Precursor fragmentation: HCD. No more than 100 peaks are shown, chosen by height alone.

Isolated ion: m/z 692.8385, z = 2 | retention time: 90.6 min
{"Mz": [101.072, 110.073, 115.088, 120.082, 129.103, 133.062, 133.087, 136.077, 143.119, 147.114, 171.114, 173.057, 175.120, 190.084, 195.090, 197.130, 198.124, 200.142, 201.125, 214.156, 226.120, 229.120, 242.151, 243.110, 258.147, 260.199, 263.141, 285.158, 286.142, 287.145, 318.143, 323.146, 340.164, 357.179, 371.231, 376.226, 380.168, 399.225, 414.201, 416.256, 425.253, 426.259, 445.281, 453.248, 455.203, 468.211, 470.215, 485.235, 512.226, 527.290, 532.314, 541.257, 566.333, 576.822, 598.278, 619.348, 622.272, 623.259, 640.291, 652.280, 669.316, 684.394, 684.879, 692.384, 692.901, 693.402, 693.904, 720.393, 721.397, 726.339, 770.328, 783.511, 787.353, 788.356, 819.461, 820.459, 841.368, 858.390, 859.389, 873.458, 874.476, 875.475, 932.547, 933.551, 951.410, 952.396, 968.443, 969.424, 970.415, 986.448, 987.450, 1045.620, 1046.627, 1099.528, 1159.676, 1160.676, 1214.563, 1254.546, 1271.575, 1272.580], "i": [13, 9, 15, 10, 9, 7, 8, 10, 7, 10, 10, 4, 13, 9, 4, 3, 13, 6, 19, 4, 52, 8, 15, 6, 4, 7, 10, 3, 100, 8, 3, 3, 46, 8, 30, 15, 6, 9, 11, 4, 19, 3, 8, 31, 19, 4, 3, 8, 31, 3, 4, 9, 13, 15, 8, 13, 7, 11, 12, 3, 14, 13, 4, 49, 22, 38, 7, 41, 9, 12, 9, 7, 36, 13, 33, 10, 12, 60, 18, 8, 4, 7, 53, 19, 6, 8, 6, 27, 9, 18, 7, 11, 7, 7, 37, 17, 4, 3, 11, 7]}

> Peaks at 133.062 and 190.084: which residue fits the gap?
That is a gap of 57.022, so it matches glycine (G) (residue mass 57.021).

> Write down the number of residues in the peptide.
14 residues in total.

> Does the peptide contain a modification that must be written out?
No modifications to list.

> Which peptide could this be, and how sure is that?
1. IGDLQAFQGHGAGN - confident

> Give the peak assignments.
101.072,Imm-Q
110.073,Imm-H
120.082,Imm-F
133.062,y1
143.119,a2
171.114,b2
173.057,y2-NH3
190.084,y2
243.110,y3-H2O
258.147,a3
286.142,b3
287.145,b3 iso1
318.143,y4
323.146,int QGH
357.179,int DLQ
371.231,a4
380.168,int QGHG
399.225,b4
414.201,int GDLQ
455.203,y5
470.215,int FQGH
512.226,y6
527.290,b5
623.259,y7-NH3
640.291,y7
770.328,y8-NH3
787.353,y8
788.356,y8 iso1
841.368,y9-NH3
858.390,y9
859.389,y9 iso1
873.458,b8
969.424,y10-NH3
986.448,y10
987.450,y10 iso1
1099.528,y11
1214.563,y12
1254.546,y13-NH3
1271.575,y13
1272.580,y13 iso1
Probably mixed in: PQNILVTSSGQIK [z=2] - y1 147.114, b2 226.120, y2 260.199, b3 340.164, y4 445.281, b4 453.248, y5 532.314, b5 566.333, y6 619.348, y7 720.393, y8 819.461, y9 932.547, y11 1159.676